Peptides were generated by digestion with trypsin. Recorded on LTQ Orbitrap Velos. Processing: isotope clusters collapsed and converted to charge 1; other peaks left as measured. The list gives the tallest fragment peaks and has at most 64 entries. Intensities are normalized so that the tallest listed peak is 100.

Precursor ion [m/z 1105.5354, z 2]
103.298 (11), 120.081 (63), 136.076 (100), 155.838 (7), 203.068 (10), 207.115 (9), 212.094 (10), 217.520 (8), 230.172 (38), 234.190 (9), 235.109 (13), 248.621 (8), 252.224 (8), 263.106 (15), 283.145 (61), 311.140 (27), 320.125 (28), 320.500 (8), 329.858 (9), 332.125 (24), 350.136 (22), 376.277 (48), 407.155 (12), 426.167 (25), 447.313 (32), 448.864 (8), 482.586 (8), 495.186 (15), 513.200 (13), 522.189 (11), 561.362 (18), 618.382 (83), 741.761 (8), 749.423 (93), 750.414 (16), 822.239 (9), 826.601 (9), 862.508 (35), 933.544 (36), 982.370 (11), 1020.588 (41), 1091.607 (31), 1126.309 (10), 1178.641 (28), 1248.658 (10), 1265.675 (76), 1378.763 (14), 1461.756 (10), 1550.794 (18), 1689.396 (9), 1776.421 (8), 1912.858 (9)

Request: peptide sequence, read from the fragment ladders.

A precursor at m/z 1105.5354 with charge 2+ means a neutral mass of 2209.056 Da.

y fragments, read from the C-terminus, starting with one water and one proton (19.018):
y1 376.277: +357.259 = K(+229.16)
y2 447.313: +71.036 = A
y3 561.362: +114.049 = N
y4 618.382: +57.020 = G
y5 749.423: +131.041 = M
y6 862.508: +113.085 = L/I
y7 933.544: +71.036 = A
y8 1020.588: +87.044 = S
y9 1091.607: +71.019 = A
y10 1178.641: +87.034 = S
y11 1265.675: +87.034 = S
y12 1378.763: +113.088 = L/I
y14 1550.794: +172.031 = tentatively D + G, order unknown
Interval from the last y ion to the full peptide (MH+): 659.27 = residues not identified by this step

b ladder, starting at 1.007 for a proton, read from the N-terminus:
b2 311.140: +310.133 = tentatively F + Y, order unknown
b3 426.167: +115.027 = D
b4 513.200: +87.033 = S

b 513.200 plus y 1550.794 differs from the neutral mass plus two protons by 147.08 = F

These singly charged ions give only part of the sequence: [gap 310.133]DSF[gap 172.031]LSSASALMGNAK[TMT6plex]. L is written for L/I.

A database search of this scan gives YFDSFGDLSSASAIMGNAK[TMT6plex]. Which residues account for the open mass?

310.133 = YF (calculated 310.132)
172.031 = GD (calculated 172.048)
Its calculated mass is 2209.056 Da, and the precursor gives 2209.056.

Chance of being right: 0.99
Labelled peaks: 376.277 y1 +K[TMT6plex] | 447.313 y2 +A | 561.362 y3 +N | 618.382 y4 +G | 749.423 y5 +M | 862.508 y6 +I | 933.544 y7 +A | 1020.588 y8 +S | 1091.607 y9 +A | 1178.641 y10 +S | 1265.675 y11 +S | 1378.763 y12 +L | 1550.794 y14 +GD | 311.140 b2 +YF | 426.167 b3 +D | 513.200 b4 +S | 1248.658 y11-NH3 | 495.186 b4-H2O | 283.145 a2 | 203.068 int(DS) | 207.115 int(SF-CO) | 235.109 int(SF) | 263.106 int(FD) | 320.125 int(FGD) | 332.125 int(FDS-H2O) | 350.136 int(FDS) | 407.155 int(DSFG) | 120.081 imm. F | 136.076 imm. Y | 230.172 cleaved tag